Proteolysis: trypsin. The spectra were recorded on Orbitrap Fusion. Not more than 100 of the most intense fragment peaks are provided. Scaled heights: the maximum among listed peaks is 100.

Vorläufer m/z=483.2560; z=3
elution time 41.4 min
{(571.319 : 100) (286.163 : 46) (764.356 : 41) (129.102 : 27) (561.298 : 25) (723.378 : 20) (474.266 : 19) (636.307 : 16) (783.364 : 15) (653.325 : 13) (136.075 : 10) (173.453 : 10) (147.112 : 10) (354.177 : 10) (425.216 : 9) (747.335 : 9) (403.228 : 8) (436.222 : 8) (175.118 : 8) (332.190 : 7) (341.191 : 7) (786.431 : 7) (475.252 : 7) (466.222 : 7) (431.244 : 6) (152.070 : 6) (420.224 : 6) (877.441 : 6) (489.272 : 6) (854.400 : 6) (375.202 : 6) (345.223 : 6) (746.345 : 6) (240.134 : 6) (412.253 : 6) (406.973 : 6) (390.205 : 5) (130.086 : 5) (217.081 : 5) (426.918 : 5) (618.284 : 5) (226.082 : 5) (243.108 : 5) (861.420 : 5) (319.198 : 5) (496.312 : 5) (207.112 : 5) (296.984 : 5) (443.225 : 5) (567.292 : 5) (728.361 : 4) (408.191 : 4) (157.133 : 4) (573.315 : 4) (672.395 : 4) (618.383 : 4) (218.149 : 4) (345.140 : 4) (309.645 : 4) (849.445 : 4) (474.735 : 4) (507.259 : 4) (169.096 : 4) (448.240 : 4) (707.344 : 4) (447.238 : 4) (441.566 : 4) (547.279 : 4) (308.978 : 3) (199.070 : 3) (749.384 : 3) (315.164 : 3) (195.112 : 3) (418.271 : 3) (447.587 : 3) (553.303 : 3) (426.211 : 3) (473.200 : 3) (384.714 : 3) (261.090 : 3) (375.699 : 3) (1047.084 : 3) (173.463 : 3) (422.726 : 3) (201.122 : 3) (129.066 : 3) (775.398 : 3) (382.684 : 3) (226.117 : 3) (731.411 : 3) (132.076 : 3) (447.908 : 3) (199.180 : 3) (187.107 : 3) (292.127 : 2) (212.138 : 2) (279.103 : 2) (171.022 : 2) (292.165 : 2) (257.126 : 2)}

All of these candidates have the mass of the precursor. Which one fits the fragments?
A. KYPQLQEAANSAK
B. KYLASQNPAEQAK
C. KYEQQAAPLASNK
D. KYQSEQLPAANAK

D, which is KYQSEQLPAANAK.

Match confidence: 0.99
Assigned peaks:
y6 571.319
y6(2+) 286.163
b6 764.356
y1-H2O 129.102
y5 474.266
imm. Y 136.075
y1 147.112
int(PAAN) 354.177
int(PAANA) 425.216
b6-NH3 747.335
y4 403.228
y3 332.190
b3 420.224
b7 877.441
b6-H2O 746.345
int(PAA) 240.134
y1-NH3 130.086
int(SE) 217.081
b5-H2O 618.284
y2 218.149
int(QSE) 345.140
b5-H2O(2+) 309.645
a7 849.445
b4 507.259
int(PA) 169.096
int(SE-H2O) 199.070
y3-NH3 315.164
int(QSEQ) 473.200
y2-NH3 201.122
b6(2+) 382.684
int(YQ) 292.127
b2 292.165
int(AAN) 257.126